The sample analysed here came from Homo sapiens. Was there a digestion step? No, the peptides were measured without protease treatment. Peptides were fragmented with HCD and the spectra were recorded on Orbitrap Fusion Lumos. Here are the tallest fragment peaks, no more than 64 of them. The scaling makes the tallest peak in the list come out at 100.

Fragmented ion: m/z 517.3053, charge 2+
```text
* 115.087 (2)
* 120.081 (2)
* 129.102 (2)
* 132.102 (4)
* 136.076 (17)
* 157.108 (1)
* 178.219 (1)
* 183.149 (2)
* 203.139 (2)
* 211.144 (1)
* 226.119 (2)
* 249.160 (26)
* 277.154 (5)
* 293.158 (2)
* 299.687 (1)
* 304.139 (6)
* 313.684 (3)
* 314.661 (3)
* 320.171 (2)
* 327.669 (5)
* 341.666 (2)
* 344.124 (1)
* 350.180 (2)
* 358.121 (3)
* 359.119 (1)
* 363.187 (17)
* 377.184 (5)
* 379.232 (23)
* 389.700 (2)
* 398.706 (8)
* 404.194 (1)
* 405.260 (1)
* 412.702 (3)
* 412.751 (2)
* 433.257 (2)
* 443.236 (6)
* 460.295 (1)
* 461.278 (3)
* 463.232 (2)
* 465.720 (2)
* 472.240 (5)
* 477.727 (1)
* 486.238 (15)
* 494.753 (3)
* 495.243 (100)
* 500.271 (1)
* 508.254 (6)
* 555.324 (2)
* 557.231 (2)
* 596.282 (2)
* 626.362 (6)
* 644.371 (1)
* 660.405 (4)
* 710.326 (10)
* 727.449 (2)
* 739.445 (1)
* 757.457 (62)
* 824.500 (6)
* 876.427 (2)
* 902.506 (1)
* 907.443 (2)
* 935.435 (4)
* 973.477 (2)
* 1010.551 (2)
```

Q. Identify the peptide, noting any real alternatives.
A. YLPTRVTAI - very likely, 90%

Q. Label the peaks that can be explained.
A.
mz,ion
132.102,y1+
136.076,imm Y
203.139,y2+
249.160,a2+
277.154,b2+
379.232,y7++
555.324,PTRVT internal
626.362,PTRVTA internal
660.405,y6+
739.445,y7-H2O+
757.457,y7+
902.506,b8+

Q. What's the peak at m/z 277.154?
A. m/z 277.154 represents b2+, namely the first 2 residues (YL), charge 1+.